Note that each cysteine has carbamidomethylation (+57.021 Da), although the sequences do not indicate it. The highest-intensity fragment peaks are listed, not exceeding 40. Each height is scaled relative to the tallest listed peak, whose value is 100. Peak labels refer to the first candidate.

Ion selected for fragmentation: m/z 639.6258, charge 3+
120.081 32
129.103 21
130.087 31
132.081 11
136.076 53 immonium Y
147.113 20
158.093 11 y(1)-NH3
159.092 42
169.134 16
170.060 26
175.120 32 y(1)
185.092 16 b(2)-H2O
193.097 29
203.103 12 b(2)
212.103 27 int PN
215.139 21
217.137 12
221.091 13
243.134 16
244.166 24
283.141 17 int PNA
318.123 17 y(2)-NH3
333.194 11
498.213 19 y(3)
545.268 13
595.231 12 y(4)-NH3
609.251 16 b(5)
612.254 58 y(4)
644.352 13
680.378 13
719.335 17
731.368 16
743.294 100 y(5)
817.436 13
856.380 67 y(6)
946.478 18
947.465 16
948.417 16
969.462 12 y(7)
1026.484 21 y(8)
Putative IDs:
#1 TTENYPNAGLIMNYCR	confident, 99%
Formula: C81H125N23O27S2; Share of listed intensity explained: 52%; Organism: Homo sapiens; Precursor neutral mass: 1915.856 Da; Order not shown by the fragments: E3-Y5, P6-A8, Y14-C15

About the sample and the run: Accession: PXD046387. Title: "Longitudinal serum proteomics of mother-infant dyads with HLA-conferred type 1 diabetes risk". Origin (species): Homo sapiens. Sample details: material: serum; clinical group: HLA-conferred type 1 diabetes risk; time: time of delivery. Enzymatic digestion was performed using trypsin. Acquired on Q Exactive HF with HCD.